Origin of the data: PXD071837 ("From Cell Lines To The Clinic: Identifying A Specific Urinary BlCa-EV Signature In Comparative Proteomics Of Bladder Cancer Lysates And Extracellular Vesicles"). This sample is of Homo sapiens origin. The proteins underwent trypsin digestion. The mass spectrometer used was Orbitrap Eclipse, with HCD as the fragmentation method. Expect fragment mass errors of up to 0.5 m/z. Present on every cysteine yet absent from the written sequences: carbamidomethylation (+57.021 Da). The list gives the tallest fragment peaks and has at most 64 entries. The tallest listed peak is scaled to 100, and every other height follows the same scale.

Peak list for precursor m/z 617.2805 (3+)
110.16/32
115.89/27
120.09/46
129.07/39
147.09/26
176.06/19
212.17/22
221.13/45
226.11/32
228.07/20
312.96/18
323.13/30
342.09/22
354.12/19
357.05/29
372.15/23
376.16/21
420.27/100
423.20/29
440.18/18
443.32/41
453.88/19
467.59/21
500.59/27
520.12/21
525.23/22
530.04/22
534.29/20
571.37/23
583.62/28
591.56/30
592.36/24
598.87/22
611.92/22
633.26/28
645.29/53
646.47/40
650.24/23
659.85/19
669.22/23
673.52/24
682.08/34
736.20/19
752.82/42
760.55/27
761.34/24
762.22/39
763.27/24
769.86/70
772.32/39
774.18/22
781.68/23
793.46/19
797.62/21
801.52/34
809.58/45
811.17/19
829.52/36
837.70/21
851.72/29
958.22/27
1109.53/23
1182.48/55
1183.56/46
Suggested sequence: FTPPPQPQQCMEFDK
Estimated probability: 0.99
Modified residues: only the fixed ones
Molecular formula: C82H120N20O25S2
Mass error: +1.2 ppm
Bonds covered: 7 of 14
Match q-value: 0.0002
From protein: Inactive tyrosine-protein kinase 7 (PTK7, Q13308)
Protein's organism: Homo sapiens
Neutral mass: 1848.820 Da
Order not fixed by the main ion series: F1-T2, P5-Q6, P7-Q9, M11-D14
Peak labels: imm F at 120.09; y1-H2O at 129.07; y1 at 147.09; a2 at 221.13; b4 at 443.32; b10++ at 591.56; y5 at 669.22; y12++ at 752.82; y13++ at 801.52; y6 at 829.52; y9 at 1182.48; y9 isotope at 1183.56